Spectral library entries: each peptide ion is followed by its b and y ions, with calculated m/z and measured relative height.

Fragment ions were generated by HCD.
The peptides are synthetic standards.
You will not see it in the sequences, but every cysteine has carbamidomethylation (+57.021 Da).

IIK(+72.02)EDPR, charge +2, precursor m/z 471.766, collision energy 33
175.119 <10.2> = y1
227.175 <2.9> = b2
272.172 <100.0> = y2
358.682 <0.6> = y5(2+)
387.199 <0.6> = y3
415.224 <0.8> = y6(2+)
427.292 <3.5> = b3
516.241 <2.8> = y4
556.334 <0.2> = b4
671.361 <0.4> = b5
716.357 <19.6> = y5
829.441 <6.3> = y6

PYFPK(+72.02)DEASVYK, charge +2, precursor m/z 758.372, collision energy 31
147.113 <26.3> = y1
261.123 <100.0> = b2
310.176 <19.7> = y2
408.192 <10.4> = b3
409.245 <2.0> = y3
475.219 <1.6> = b7(2+)
496.277 <2.0> = y4
554.780 <18.3> = y9(2+)
567.314 <4.6> = y5
628.314 <4.0> = y10(2+)
696.356 <4.1> = y6
811.383 <10.6> = y7
820.388 <4.5> = b6
949.430 <0.3> = b7
1011.499 <2.7> = y8
1020.467 <0.5> = b8
1108.552 <58.0> = y9
1255.620 <15.2> = y10
1418.684 <5.1> = y11

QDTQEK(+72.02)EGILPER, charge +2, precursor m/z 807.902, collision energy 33
175.119 <44.0> = y1
244.093 <12.2> = b2
304.162 <5.5> = y2
345.140 <10.3> = b3
401.214 <100.0> = y3
514.298 <53.0> = y4
602.242 <5.0> = b5
627.382 <4.5> = y5
684.404 <47.8> = y6
813.446 <45.8> = y7
988.422 <2.9> = b8
1013.563 <43.7> = y8
1142.605 <28.9> = y9
1270.664 <11.2> = y10
1371.711 <15.2> = y11
1486.738 <4.3> = y12

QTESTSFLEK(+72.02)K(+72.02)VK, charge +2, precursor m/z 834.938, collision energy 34
147.113 <58.8> = y1
230.114 <44.7> = b2
246.181 <47.7> = y2
359.156 <12.0> = b3
446.297 <94.2> = y3
646.413 <96.4> = y4
775.456 <84.6> = y5
888.540 <92.0> = y6
1035.609 <65.4> = y7
1122.641 <100.0> = y8
1223.688 <42.4> = y9
1310.720 <41.5> = y10
1439.763 <49.8> = y11

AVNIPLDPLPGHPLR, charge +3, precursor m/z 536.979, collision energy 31
171.113 <60.4> = b2
175.119 <22.8> = y1
193.132 <0.6> = y3(2+)
261.661 <1.7> = y4(2+)
285.156 <100.0> = b3
288.203 <2.9> = y2
338.698 <21.1> = y6(2+)
385.256 <18.0> = y3
395.240 <3.6> = y7(2+)
398.240 <8.1> = b4
443.767 <14.3> = y8(2+)
522.315 <3.8> = y4
557.822 <2.6> = y10(2+)
612.840 <0.9> = b12(2+)
662.890 <5.3> = y12(2+)
676.389 <77.2> = y6
719.912 <0.4> = y13(2+)
723.404 <2.4> = b7
789.473 <6.5> = y7
820.456 <1.7> = b8
886.526 <86.2> = y8
1001.553 <26.8> = y9
1114.637 <3.0> = y10
1211.690 <5.1> = y11

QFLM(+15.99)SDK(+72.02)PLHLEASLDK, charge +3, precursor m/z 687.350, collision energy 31
147.113 <100.0> = y1
262.140 <55.1> = y2
267.150 <5.4> = y5(2+)
276.134 <24.8> = b2
388.213 <9.8> = y7(2+)
389.218 <19.7> = b3
456.743 <24.5> = y8(2+)
462.256 <22.5> = y4
533.293 <14.5> = y5
561.811 <13.4> = y10(2+)
574.786 <2.5> = b9(2+)
623.286 <20.0> = b5
661.869 <66.7> = y11(2+)
662.336 <26.2> = y6
719.383 <10.6> = y12(2+)
762.899 <37.8> = y13(2+)
775.420 <50.6> = y7
836.417 <19.7> = y14(2+)
892.959 <13.1> = y15(2+)
912.479 <18.2> = y8
957.469 <5.8> = b16(2+)
966.493 <3.5> = y16(2+)
1025.563 <2.3> = y9
1122.615 <52.5> = y10
1524.790 <8.8> = y13

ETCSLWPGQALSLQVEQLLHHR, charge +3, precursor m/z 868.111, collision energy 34
175.119 <32.8> = y1
225.122 <1.6> = y3(2+)
231.098 <5.1> = b2
312.178 <33.3> = y2
391.128 <3.2> = b3
449.237 <38.8> = y3
478.160 <6.0> = b4
516.291 <2.1> = y8(2+)
562.321 <16.0> = y4
591.244 <5.1> = b5
675.405 <8.7> = y5
680.378 <4.2> = y11(2+)
772.439 <6.0> = y13(2+)
777.324 <5.6> = b6
803.464 <15.0> = y6
836.468 <4.7> = y14(2+)
864.979 <9.8> = y15(2+)
874.376 <2.0> = b7
913.505 <100.0> = y16(2+)
932.506 <31.7> = y7
1006.545 <31.8> = y17(2+)
1031.574 <28.5> = y8
1063.087 <2.1> = y18(2+)
1106.603 <1.7> = y19(2+)
1159.633 <32.9> = y9
1272.717 <24.5> = y10
1359.749 <57.3> = y11
1472.833 <17.1> = y12
1543.870 <12.3> = y13
1671.929 <2.5> = y14
1728.950 <4.9> = y15
1826.003 <4.1> = y16

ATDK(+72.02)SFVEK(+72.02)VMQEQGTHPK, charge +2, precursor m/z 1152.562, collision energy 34
147.113 <39.2> = y1
173.092 <24.7> = b2
244.166 <100.0> = y2
381.224 <67.5> = y3
482.272 <14.9> = y4
488.235 <45.8> = b4
539.294 <71.6> = y5
575.267 <24.7> = b5
667.352 <38.7> = y6
796.395 <36.2> = y7
924.453 <36.9> = y8
950.447 <21.3> = b8
1055.494 <95.7> = y9
1154.562 <99.7> = y10
1354.678 <46.0> = y11
1483.721 <93.6> = y12
1582.789 <23.8> = y13
1729.858 <22.7> = y14

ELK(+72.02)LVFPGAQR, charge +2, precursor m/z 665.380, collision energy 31
175.119 <32.6> = y1
243.134 <21.3> = b2
264.648 <0.5> = y5(2+)
303.178 <3.5> = y2
328.205 <3.0> = b5(2+)
431.236 <5.4> = y4
443.250 <51.2> = b3
444.259 <16.1> = y8(2+)
450.265 <1.7> = b7(2+)
528.289 <83.8> = y5
556.334 <7.3> = b4
655.403 <4.6> = b5
675.357 <100.0> = y6
774.426 <80.3> = y7
802.471 <0.3> = b6
887.510 <72.8> = y8
899.524 <0.6> = b7
956.545 <0.7> = b8
1027.582 <0.2> = b9
1087.626 <13.2> = y9
1200.710 <0.9> = y10

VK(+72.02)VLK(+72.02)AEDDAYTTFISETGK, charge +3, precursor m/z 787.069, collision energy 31
147.113 <81.9> = y1
204.134 <8.5> = y2
300.192 <47.9> = b2
305.182 <46.7> = y3
399.260 <50.1> = b3
434.225 <11.4> = y4
456.774 <6.2> = b7(2+)
512.344 <54.7> = b4
521.257 <74.7> = y5
634.341 <49.9> = y6
688.851 <2.6> = b11(2+)
712.460 <46.5> = b5
781.409 <75.4> = y7
882.457 <27.3> = y8
912.540 <22.4> = b7
980.973 <23.0> = y17(2+)
983.504 <100.0> = y9
1027.567 <11.6> = b8
1030.507 <7.9> = y18(2+)
1146.568 <57.4> = y10
1217.605 <6.3> = y11
1376.694 <8.0> = b11